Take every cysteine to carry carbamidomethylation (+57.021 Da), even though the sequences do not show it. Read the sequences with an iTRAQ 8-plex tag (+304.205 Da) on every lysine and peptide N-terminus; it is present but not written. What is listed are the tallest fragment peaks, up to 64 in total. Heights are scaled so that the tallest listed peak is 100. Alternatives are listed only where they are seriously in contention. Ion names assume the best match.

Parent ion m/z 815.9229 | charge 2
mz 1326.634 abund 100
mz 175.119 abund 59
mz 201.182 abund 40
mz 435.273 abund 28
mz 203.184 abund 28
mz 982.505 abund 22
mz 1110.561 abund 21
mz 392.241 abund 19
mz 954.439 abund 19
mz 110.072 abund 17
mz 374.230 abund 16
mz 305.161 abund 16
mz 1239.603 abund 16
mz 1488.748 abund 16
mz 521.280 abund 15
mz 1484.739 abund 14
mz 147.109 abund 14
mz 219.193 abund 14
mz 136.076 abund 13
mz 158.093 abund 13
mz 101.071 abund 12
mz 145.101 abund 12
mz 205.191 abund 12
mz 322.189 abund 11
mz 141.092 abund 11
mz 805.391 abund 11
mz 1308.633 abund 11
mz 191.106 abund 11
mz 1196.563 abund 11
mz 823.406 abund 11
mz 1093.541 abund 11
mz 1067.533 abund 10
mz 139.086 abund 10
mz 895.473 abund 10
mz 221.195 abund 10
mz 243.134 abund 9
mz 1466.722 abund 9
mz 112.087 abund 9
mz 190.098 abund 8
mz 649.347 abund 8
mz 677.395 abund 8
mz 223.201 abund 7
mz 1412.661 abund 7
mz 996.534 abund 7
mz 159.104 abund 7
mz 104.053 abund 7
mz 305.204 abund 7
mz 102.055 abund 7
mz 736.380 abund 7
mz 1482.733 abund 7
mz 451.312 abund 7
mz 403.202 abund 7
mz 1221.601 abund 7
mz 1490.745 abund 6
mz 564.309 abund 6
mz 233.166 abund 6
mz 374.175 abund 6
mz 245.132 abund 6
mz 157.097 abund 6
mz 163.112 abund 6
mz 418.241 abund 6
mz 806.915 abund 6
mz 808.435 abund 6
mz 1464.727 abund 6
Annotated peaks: 175.119: y1+, 322.189: y2+, 435.273: y3+, 564.309: y4+, 677.395: y5+, 808.435: y6+, 895.473: y7+, 982.505: y8+, 1110.561: y9+, 1239.603: y10+, 392.241: b1+, 521.280: b2+, 649.347: b3+, 736.380: b4+, 823.406: b5+, 954.439: b6+, 1067.533: b7+, 1196.563: b8+, 158.093: y1-NH3+, 305.161: y2-NH3+, 418.241: y3-NH3+, 1093.541: y9-NH3+, 1221.601: y10-H2O+, 805.391: b5-H2O+, 806.915: parent-H2O++, 243.134: int(LE), 245.132: int(ML), 374.175: int(MLE), 101.071: imm. Q, 102.055: imm. E, 104.053: imm. M, 112.087: imm. R-NH3
Proposed sequence: SEQSSMLELFR
Match probability: 0.99
Modified residues: only the fixed ones | Formula: C63[13C]7H115N18[15N]O23S | Intensity explained: 48% | From protein: Vacuolar protein sorting-associated protein 53 homolog (VPS53, A0A452EC89) | Residues: 783-793 | Species: Capra hircus | Stretches of unproven order: none

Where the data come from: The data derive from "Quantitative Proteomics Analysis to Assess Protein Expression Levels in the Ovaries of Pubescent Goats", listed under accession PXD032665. The sample material stems from Capra hircus. Recorded for this sample: strain: Anhui white goat; material: ovary; itraq mix: prepubertal and pubertal ovaries. The enzyme used for digestion was trypsin. Instrument for these spectra: Q Exactive HF.